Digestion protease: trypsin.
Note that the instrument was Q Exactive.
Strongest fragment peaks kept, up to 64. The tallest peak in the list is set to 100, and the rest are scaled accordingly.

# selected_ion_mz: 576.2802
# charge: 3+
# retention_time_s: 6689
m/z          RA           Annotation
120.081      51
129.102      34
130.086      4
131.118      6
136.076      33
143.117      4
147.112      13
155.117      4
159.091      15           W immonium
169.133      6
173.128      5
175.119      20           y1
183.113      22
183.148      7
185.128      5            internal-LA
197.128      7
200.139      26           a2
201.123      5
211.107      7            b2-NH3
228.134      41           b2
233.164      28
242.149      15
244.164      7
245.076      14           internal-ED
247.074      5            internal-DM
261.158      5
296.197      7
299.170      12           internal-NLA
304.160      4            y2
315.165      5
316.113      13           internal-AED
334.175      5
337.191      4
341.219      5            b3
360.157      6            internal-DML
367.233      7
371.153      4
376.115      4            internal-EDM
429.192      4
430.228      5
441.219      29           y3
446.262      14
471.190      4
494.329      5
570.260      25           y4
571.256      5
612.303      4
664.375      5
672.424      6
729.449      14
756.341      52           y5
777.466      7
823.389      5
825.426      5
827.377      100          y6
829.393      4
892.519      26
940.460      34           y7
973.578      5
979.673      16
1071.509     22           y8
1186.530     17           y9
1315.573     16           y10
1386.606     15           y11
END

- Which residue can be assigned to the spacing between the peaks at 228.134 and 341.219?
  It works out to 113.085, which fits leucine or isoleucine (L/I) (residue mass 113.084).

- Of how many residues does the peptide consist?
  Residue count: 14.

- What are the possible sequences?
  {"INLAEDMLAWEHER": 0.99}

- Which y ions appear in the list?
  y1, y2, y3, y4, y5, y6, y7, y8, y9, y10 and y11.

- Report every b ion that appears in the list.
  b2 and b3.

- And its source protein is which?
  BOS complex subunit NCLN (MEDL_10155, A0A8S3QNS1), residues 312 to 325.

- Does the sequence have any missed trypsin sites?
  Missed cleavages: none.